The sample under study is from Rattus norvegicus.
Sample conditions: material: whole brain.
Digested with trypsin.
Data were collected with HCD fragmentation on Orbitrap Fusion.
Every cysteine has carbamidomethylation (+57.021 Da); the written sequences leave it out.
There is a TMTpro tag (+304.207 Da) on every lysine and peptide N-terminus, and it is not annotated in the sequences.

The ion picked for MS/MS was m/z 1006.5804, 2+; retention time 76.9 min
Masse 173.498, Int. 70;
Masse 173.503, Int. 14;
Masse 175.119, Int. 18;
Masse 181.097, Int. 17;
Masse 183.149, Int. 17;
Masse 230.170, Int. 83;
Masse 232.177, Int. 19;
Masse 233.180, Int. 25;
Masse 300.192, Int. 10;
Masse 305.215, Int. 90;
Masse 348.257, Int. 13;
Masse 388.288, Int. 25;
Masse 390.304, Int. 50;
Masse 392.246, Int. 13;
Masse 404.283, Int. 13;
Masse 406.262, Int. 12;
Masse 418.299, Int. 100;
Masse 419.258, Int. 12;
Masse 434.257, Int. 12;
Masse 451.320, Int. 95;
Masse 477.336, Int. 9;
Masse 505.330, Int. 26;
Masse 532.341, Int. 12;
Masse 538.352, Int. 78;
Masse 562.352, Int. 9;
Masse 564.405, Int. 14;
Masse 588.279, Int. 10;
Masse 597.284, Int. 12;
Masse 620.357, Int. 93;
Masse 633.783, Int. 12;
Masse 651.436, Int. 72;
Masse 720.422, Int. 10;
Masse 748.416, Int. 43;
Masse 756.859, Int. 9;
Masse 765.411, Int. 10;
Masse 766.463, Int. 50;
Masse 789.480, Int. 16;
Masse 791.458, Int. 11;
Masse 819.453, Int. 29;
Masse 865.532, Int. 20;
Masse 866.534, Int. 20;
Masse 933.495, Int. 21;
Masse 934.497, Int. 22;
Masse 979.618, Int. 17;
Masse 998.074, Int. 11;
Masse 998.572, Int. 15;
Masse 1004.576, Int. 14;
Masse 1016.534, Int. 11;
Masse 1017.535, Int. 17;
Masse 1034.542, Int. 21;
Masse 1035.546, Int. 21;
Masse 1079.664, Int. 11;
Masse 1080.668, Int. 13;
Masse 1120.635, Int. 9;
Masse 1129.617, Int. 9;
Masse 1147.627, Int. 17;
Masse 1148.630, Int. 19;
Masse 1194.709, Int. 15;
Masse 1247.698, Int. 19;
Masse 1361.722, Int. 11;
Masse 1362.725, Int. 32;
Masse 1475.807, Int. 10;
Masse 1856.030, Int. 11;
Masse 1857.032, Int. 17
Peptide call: LSDQANTLVDLSK (confidence 0.99)
PTMs: only the fixed ones | Chemical formula: C75[13C]14H152N18[15N]4O29 | Calculated monoisotopic mass: 2011.1447 Da | Precursor mass error: +0.8 ppm | Share of listed intensity explained: 61% | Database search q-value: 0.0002 | Order not fixed by the main ion series: none
Ions assigned:
Masse 173.498, Int. 70 (?);
Masse 173.503, Int. 14 (?);
Masse 175.119, Int. 18 (?);
Masse 181.097, Int. 17 (?);
Masse 183.149, Int. 17 (?);
Masse 230.170, Int. 83 (?);
Masse 232.177, Int. 19 (?);
Masse 233.180, Int. 25 (?);
Masse 300.192, Int. 10 (?);
Masse 305.215, Int. 90 (intact tag);
Masse 348.257, Int. 13 (?);
Masse 388.288, Int. 25 (?);
Masse 390.304, Int. 50 (a1);
Masse 392.246, Int. 13 (?);
Masse 404.283, Int. 13 (?);
Masse 406.262, Int. 12 (?);
Masse 418.299, Int. 100 (b1);
Masse 419.258, Int. 12 (?);
Masse 434.257, Int. 12 (?);
Masse 451.320, Int. 95 (y1);
Masse 477.336, Int. 9 (a2);
Masse 505.330, Int. 26 (b2);
Masse 532.341, Int. 12 (?);
Masse 538.352, Int. 78 (y2);
Masse 562.352, Int. 9 (?);
Masse 564.405, Int. 14 (?);
Masse 588.279, Int. 10 (?);
Masse 597.284, Int. 12 (?);
Masse 620.357, Int. 93 (b3);
Masse 633.783, Int. 12 (?);
Masse 651.436, Int. 72 (y3);
Masse 720.422, Int. 10 (a4);
Masse 748.416, Int. 43 (b4);
Masse 756.859, Int. 9 (?);
Masse 765.411, Int. 10 (?);
Masse 766.463, Int. 50 (y4);
Masse 789.480, Int. 16 (?);
Masse 791.458, Int. 11 (a5);
Masse 819.453, Int. 29 (b5);
Masse 865.532, Int. 20 (y5);
Masse 866.534, Int. 20 (y5 isotope);
Masse 933.495, Int. 21 (b6);
Masse 934.497, Int. 22 (b6 isotope);
Masse 979.618, Int. 17 (?);
Masse 998.074, Int. 11 (precursor-NH3(2+));
Masse 998.572, Int. 15 (precursor-NH3(2+) isotope);
Masse 1004.576, Int. 14 (?);
Masse 1016.534, Int. 11 (b7-H2O);
Masse 1017.535, Int. 17 (?);
Masse 1034.542, Int. 21 (b7);
Masse 1035.546, Int. 21 (b7 isotope);
Masse 1079.664, Int. 11 (y7);
Masse 1080.668, Int. 13 (y7 isotope);
Masse 1120.635, Int. 9 (?);
Masse 1129.617, Int. 9 (b8-H2O);
Masse 1147.627, Int. 17 (b8);
Masse 1148.630, Int. 19 (b8 isotope);
Masse 1194.709, Int. 15 (?);
Masse 1247.698, Int. 19 (?);
Masse 1361.722, Int. 11 (b10);
Masse 1362.725, Int. 32 (?);
Masse 1475.807, Int. 10 (?);
Masse 1856.030, Int. 11 (?);
Masse 1857.032, Int. 17 (?)